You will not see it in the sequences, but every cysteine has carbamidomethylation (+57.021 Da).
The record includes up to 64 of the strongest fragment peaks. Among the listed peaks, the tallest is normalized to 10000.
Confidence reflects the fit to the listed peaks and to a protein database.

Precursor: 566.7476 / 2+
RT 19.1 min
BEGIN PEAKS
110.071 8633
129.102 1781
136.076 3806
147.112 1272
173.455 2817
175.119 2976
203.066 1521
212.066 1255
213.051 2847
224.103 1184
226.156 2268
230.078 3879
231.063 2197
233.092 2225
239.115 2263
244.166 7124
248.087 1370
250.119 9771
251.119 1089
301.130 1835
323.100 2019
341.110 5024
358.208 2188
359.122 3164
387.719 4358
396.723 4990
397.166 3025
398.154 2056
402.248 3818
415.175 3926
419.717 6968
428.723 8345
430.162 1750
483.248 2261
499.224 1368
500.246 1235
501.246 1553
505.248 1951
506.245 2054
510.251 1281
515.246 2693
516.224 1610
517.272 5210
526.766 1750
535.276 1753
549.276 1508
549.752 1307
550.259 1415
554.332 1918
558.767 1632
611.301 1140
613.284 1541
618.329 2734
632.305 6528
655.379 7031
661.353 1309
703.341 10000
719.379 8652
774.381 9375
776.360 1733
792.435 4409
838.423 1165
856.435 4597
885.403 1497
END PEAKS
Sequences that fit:
* (+27.99)-DSQAADDQVR - 0.80
* DS(+27.99)QAADDQVR - 0.10
The peaks do not settle the modification site.
Protein's organism: Fusobacterium nucleatum
Precursor neutral mass: 1131.481 Da
Fragment assignments for the first candidate:
175.12	y1
203.07	a2
213.05	b2-H2O
231.06	b2
341.11	b3-H2O
359.12	b3
402.25	y3
430.16	b4
500.25	y4-NH3
517.27	y4
632.31	y5
703.34	y6
774.38	y7
885.40	y8-NH3

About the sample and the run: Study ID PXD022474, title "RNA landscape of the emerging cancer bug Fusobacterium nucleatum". Sample origin: Fusobacterium nucleatum subsp. nucleatum ATCC 23726. The study maps the RNA landscape of Fusobacterium nucleatum and tests the regulatory sRNA FoxI by proteomics. Total protein or outer membrane fractions were analysed from bacteria carrying an empty vector, a FoxI overexpression plasmid, or a plasmid expressing the mutant FoxI-3C, with a gel region of interest analysed. The sample: strain: ATCC 23726. The peptides come from proteins digested with trypsin. These are HCD spectra acquired on Orbitrap Fusion.